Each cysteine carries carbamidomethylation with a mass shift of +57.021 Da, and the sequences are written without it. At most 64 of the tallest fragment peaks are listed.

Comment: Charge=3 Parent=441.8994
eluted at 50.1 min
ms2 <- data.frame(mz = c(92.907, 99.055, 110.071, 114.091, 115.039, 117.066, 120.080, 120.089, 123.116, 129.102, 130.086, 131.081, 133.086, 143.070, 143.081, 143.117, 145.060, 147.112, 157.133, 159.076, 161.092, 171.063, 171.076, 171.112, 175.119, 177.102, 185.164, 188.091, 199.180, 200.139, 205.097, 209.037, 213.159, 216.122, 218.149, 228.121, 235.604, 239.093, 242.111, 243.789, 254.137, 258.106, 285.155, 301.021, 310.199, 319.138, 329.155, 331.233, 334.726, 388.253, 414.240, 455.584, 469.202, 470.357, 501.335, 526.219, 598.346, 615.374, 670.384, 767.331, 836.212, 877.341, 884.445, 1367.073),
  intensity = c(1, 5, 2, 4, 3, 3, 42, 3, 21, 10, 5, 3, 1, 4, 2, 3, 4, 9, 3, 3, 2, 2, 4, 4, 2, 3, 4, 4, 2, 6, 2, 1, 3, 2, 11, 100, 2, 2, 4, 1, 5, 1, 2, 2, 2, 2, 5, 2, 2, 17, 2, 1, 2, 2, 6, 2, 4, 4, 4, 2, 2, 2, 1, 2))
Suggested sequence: GSTSATGFNIGLAK 0.99
Formula: C57H94N16O20; Calculated mass: 1322.6830 Da; Explained intensity: 35%; Backbone bonds with an ion: 7 of 13; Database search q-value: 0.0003; Protein match: Rhamnogalacturonan lyase domain-containing protein (NITMOv2_3655, A0A0K2GHF5); Protein's organism: Nitrospira moscoviensis
Ion assignments:
117.066: a(2)
120.080: immonium F
129.102: y(1)-H2O
130.086: y(1)-NH3
145.060: b(2)
147.112: y(1)
200.139: y(2)-H2O
218.149: y(2)
285.155: internal-NIG
319.138: internal-GFN
331.233: y(3)
388.253: y(4)
501.335: y(5)
598.346: y(6)-NH3
615.374: y(6)

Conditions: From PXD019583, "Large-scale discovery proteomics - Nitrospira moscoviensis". organism=Nitrospira moscoviensis. Sample details: run type: fraction series; strain: M-1; genome: NZ_CP011801.1; material: cells; medium: NOB mineral salts medium with nitrite; setting: membrane bioreactor, steady state; extract: soluble protein fraction, high pH reversed-phase fractionated; fraction: high pH fraction 5. Digested with trypsin. These spectra were measured on Q Exactive.